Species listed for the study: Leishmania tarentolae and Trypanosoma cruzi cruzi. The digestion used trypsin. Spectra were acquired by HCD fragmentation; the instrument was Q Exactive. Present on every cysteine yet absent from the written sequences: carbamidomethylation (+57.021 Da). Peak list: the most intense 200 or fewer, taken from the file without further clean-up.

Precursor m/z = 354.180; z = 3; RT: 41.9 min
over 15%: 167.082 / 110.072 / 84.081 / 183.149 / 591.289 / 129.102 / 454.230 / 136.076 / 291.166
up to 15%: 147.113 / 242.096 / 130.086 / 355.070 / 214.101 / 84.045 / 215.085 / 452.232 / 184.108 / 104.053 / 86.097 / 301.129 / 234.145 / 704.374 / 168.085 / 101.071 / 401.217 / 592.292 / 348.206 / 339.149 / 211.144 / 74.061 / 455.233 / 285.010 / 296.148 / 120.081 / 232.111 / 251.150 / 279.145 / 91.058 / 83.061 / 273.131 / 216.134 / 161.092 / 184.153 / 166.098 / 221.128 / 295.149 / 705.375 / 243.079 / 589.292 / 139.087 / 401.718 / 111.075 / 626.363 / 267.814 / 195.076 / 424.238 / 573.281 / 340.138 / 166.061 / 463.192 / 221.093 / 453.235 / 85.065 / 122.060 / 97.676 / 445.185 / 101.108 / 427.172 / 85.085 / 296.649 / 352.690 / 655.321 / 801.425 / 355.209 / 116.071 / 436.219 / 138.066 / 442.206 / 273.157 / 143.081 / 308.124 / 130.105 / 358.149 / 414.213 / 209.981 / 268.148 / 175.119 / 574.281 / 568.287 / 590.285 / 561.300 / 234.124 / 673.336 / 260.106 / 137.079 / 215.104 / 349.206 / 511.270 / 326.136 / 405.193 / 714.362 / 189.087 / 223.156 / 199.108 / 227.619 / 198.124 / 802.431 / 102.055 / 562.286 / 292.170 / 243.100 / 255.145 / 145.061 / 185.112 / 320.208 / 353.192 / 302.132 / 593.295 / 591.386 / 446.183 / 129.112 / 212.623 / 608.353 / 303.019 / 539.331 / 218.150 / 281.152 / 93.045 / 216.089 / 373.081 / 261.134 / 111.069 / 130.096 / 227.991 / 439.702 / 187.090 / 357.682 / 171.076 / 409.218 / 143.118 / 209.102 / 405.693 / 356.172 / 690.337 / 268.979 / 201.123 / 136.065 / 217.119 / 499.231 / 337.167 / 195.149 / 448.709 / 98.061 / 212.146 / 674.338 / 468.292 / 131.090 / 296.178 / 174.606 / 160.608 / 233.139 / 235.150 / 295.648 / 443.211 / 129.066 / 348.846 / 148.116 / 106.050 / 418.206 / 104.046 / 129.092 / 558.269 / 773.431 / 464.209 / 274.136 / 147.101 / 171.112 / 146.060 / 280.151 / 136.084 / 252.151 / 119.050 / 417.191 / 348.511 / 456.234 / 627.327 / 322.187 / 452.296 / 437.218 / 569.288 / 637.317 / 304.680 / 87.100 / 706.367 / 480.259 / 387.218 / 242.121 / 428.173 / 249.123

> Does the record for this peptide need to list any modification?
No reportable modification.

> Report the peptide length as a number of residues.
Residue count: 9.

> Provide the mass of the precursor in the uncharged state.
1059.518 Da, which is the difference m/z − 1.00728 multiplied by 3.

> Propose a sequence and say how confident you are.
{"QMPIHYGSK": "confident"}

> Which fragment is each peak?
imm(H)	110.072
imm(K-NH3)	84.081
PI-CO internal	183.149
y5	591.289
y1-H2O	129.102
y4	454.230
imm(Y)	136.076
y3	291.166
y1	147.113
b2-H2O	242.096
y1-NH3	130.086
imm(Q-NH3)	84.045
b4-H2O	452.232
imm(M)	104.053
imm(L/I)	86.097
HY internal	301.129
y2	234.145
y6	704.374
a1	101.071
y7 2+	401.217
y5 iso1	592.292
PIH internal	348.206
b3-H2O	339.149
PI internal	211.144
y1 2+	74.061
y4 iso1	455.233
y5 2+	296.148
a2	232.111
IH internal	251.150
y2-H2O	216.134
PI-CO internal iso1	184.153
b5-H2O 2+	295.149
y6 iso1	705.375
b2-NH3	243.079
b5-H2O	589.292
y7 2+ iso1	401.718
imm(H) iso1	111.075
y7 3+	267.814
y5-H2O	573.281
YG internal	221.093
b4-H2O iso1	453.235
HYGS internal	445.185
imm(K)	101.108
imm(K-NH3) iso1	85.085
y5 2+ iso1	296.649
PIHYGS internal	655.321
y7	801.425
y4-H2O	436.219
y3-H2O	273.157
YGS internal	308.124
HYG internal	358.149
IHY internal	414.213
y7 3+ iso1	268.148
y5-H2O iso1	574.281
PIHYG internal	568.287
b2	260.106
imm(Y) iso1	137.079
PIH internal iso1	349.206
PIHY internal	511.270
b7-H2O 2+	405.193
IH-CO internal	223.156
y4 2+	227.619
y7 iso1	802.431
y3 iso1	292.170
b2-H2O iso1	243.100
GS internal	145.061
HY internal iso1	302.132
y5 iso2	593.295
b7-H2O 2+ iso1	405.693
y2-NH3	217.119
b8-H2O 2+	448.709
PI internal iso1	212.146
y1-NH3 iso1	131.090
y2 iso1	235.150
b5-H2O 2+ iso1	295.648
y1 iso1	148.116
IH internal iso1	252.151
y4 iso2	456.234
y4-H2O iso1	437.218
PIHYG internal iso1	569.288
imm(L/I) iso1	87.100